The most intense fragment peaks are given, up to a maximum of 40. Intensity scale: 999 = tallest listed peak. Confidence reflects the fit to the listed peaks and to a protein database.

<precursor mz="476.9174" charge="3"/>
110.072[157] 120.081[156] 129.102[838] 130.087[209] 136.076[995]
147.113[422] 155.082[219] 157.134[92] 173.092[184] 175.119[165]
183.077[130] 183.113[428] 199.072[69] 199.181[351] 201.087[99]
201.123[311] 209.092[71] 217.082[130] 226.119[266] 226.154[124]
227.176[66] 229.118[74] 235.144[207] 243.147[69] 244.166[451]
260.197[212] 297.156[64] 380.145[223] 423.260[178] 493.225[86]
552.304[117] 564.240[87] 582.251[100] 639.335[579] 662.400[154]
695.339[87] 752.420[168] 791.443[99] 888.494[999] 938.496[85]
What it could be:
#1 EVYVDDHTLIPK | high, 90%
PTMs: none
Explained intensity: 39%
Bonds covered: 4 of 11
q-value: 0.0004
Source protein: E3 ubiquitin-protein ligase RBBP6 isoform X1 (LOC118264017, A0A9R0EGB7)
Location: 55-66
Species: Spodoptera frugiperda
Peak labels:
110.07 imm. H
129.10 y1-H2O
130.09 y1-NH3
136.08 imm. Y
147.11 y1
201.12 a2
226.15 y2-H2O
229.12 b2
244.17 y2
938.50 y8

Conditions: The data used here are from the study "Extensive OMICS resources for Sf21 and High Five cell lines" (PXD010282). The study's record names Spodoptera frugiperda and Trichoplusia ni. Sample conditions: strain: Sf21; material: cells; extract: tryptic peptides, high pH reversed-phase prefractionated; method: MaxQuant Andromeda peak list, HCD FTMS. Protease used: trypsin. Fragments with a clear isotope pattern were recalculated as singly charged ions.